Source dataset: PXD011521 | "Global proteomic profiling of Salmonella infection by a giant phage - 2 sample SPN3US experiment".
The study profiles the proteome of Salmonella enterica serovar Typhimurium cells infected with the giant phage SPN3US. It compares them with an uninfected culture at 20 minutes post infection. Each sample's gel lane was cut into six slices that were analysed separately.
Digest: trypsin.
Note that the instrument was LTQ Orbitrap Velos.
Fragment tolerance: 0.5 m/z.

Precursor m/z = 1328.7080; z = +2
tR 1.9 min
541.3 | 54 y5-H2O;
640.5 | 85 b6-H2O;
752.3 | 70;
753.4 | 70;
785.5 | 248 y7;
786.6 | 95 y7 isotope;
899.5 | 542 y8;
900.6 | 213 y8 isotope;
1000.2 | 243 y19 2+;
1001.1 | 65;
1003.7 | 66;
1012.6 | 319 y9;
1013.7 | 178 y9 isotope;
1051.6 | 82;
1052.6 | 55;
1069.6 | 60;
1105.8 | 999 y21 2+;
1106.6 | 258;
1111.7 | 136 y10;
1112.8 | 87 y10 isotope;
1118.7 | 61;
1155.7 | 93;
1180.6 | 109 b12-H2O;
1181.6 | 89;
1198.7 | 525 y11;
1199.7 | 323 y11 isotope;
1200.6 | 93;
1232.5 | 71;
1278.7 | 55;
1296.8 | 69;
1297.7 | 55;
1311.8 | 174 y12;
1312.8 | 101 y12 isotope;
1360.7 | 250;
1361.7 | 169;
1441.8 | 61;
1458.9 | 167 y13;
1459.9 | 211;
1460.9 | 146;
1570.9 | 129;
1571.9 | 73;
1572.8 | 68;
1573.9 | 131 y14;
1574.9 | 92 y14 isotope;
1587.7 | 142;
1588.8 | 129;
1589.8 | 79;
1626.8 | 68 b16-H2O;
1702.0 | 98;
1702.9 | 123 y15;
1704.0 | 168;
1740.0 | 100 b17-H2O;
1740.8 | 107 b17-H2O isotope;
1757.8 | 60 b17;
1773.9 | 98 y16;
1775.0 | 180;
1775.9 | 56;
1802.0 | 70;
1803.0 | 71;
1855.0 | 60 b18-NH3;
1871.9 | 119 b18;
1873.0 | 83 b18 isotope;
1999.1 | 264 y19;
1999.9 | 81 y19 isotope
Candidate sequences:
1. LFSVPNPGAAEDFLSVINPESLVIK | confident, 99%
PTMs: none | Formula: C123H194N28O37 | Mass error: -5.5 ppm | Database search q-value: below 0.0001 | Residues the ladder does not order: L1-V4, P5-N6, P7-A9, P19-K25